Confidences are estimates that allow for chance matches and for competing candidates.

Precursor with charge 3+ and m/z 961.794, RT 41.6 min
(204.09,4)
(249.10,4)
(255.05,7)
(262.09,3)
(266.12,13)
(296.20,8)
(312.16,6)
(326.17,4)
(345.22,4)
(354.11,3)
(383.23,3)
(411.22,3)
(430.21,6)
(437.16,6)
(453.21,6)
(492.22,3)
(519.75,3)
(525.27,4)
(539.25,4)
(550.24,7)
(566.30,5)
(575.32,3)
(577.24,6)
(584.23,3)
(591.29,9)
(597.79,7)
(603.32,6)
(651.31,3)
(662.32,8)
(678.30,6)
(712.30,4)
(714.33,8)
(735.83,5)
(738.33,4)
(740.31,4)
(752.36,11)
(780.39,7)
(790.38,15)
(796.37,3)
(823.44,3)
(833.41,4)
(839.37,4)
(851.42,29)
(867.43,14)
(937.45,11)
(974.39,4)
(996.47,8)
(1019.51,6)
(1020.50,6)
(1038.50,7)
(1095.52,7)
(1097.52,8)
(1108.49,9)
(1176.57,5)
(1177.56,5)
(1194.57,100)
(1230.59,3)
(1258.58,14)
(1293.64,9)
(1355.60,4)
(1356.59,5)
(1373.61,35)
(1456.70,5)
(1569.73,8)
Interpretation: LSHDLGEVPAFNM[Oxidation]YVPTESGYASNLR
Confidence: 99%
Mods: oxidation on M13 | Backbone bonds with an ion: 12 of 25 | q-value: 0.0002 | Source protein: Larval serum protein 2 (Lsp2, Q24388) | Protein positions: 275-300 | Taxon: Drosophila melanogaster | Residues the ladder does not order: L1-D4, G6-E7, P9-A10, F11-M13, G20-R26
Labelled peaks:
(204.09,4) none
(249.10,4) none
(255.05,7) none
(262.09,3) internal-NM[Oxidation]
(266.12,13) none
(296.20,8) none
(312.16,6) none
(326.17,4) internal-EVP
(345.22,4) none
(354.11,3) none
(383.23,3) none
(411.22,3) none
(430.21,6) internal-PAFN
(437.16,6) internal-ESGY
(453.21,6) b4+
(492.22,3) none
(519.75,3) none
(525.27,4) none
(539.25,4) none
(550.24,7) none
(566.30,5) b5+
(575.32,3) none
(577.24,6) internal-PAFNM[Oxidation]
(584.23,3) none
(591.29,9) none
(597.79,7) y11++
(603.32,6) none
(651.31,3) none
(662.32,8) none
(678.30,6) none
(712.30,4) none
(714.33,8) b13++
(735.83,5) none
(738.33,4) none
(740.31,4) internal-PAFNM[Oxidation]Y
(752.36,11) b7+
(780.39,7) y7+
(790.38,15) none
(796.37,3) none
(823.44,3) none
(833.41,4) b8-H2O+
(839.37,4) none
(851.42,29) b8+
(867.43,14) y8+
(937.45,11) none
(974.39,4) none
(996.47,8) y9+
(1019.51,6) b10+
(1020.50,6) none
(1038.50,7) none
(1095.52,7) none
(1097.52,8) y10+
(1108.49,9) none
(1176.57,5) y11-H2O+
(1177.56,5) none
(1194.57,100) y11+
(1230.59,3) none
(1258.58,14) none
(1293.64,9) y12+
(1355.60,4) none
(1356.59,5) none
(1373.61,35) none
(1456.70,5) y13+
(1569.73,8) none

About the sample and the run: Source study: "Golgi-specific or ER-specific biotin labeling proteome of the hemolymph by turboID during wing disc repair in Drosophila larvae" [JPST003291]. The sample was sourced from Drosophila melanogaster. Conditions of this sample: material: larval hemolymph; genotype: fat body Mgat2-V5-TurboID (Golgi-targeted); treatment: wing disc ablation. Peptides were produced with trypsin as the protease. Fragmentation was carried out by HCD, with Q Exactive as the instrument.